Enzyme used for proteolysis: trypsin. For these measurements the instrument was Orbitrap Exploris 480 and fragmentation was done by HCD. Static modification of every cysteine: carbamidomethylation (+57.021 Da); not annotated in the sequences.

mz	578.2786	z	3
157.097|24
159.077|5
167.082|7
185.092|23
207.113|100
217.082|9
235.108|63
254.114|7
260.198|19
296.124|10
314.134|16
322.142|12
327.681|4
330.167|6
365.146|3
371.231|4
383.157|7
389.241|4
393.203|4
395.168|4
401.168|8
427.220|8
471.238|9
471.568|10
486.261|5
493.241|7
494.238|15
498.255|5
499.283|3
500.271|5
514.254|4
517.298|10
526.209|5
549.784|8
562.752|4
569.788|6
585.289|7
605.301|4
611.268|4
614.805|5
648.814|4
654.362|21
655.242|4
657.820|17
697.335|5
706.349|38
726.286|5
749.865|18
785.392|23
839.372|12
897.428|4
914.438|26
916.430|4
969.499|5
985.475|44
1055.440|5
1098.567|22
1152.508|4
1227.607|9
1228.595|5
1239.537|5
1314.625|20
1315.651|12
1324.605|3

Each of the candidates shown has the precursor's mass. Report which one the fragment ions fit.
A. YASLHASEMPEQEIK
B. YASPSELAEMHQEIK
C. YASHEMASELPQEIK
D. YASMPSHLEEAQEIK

B, i.e. YASPSELAEMHQEIK.

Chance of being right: 99%
Annotated peaks: y2 +IK at 260.198, y3 +E at 389.241, y4 +Q at 517.298, y5 +H at 654.362, y5++ at 327.681, y6 +M at 785.392, y6++ at 393.203, y7 +E at 914.438, y8 +A at 985.475, y8++ at 493.241, y9 +L at 1098.567, y9++ at 549.784, y10 +E at 1227.607, y11 +S at 1314.625, y11++ at 657.820, y12++ +P at 706.349, y12+++ at 471.238, y13++ +S at 749.865, b2 +YA at 235.108, b3 +S at 322.142, y3-H2O at 371.231, y4-H2O at 499.283, y4-NH3 at 500.271, y7-NH3 at 897.428, y10-H2O++ at 605.301, y11-H2O++ at 648.814, y12-H2O++ at 697.335, a2 at 207.113, int SP-CO at 157.097, int AS at 159.077, int SP-H2O at 167.082, int SP at 185.092, int SE at 217.082, int PSE-H2O at 296.124, int PSE at 314.134, int SEL at 330.167, int HQE at 395.168, int SPSE at 401.168, int PSEL at 427.220, int PSELA at 498.255, int EMHQ at 526.209, y12+++ 13C at 471.568